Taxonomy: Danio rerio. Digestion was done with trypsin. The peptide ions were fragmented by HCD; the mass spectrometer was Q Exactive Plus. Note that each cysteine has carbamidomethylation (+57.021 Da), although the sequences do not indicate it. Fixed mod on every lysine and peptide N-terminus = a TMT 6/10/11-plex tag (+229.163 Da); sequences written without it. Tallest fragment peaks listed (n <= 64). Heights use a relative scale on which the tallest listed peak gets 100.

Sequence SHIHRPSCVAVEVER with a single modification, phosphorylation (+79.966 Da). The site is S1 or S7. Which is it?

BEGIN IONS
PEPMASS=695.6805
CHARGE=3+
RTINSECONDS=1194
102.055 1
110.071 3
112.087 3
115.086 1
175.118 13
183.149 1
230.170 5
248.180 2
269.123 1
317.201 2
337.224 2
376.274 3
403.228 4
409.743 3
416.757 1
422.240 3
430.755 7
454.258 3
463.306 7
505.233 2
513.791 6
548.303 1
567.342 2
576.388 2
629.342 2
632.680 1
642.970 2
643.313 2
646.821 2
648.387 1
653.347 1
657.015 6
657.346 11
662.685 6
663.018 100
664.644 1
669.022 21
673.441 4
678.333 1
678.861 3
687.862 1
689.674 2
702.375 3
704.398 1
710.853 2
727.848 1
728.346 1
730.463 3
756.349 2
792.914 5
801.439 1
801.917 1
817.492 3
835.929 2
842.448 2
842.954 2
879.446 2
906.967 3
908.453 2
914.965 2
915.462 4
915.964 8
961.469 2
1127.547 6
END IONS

The evidence from b1 at 317.201, b5^2 at 430.755 and b2 at 454.258 fits S7 and not S1. Modification site S7, peptide SHIHRPS(ph)CVAVEVER.

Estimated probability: 99%
Peak labels: y1 175.12; y3 403.23; y6 702.38; y7 801.44; y8 961.47; b1 317.20; b2 454.26; b3 567.34; b4 704.40; b5^2 430.76; b10^2 727.85; y10-H3PO4 1127.55; y12-H3PO4^2 710.85; y14-H3PO4^2 835.93; b5-NH3^2 422.24; b7-H3PO4^2 513.79; b10-H3PO4^2 678.86; b12-H3PO4^2 792.91; b13-H3PO4^2 842.45; b14-H3PO4^2 906.97; prec-H3PO4^3 663.02; prec-H2O^3 689.67; immonium E 102.06; immonium H 110.07; immonium R-NH3 112.09; whole tag 230.17; b10^2 M+1 728.35; b13-H3PO4^2 M+1 842.95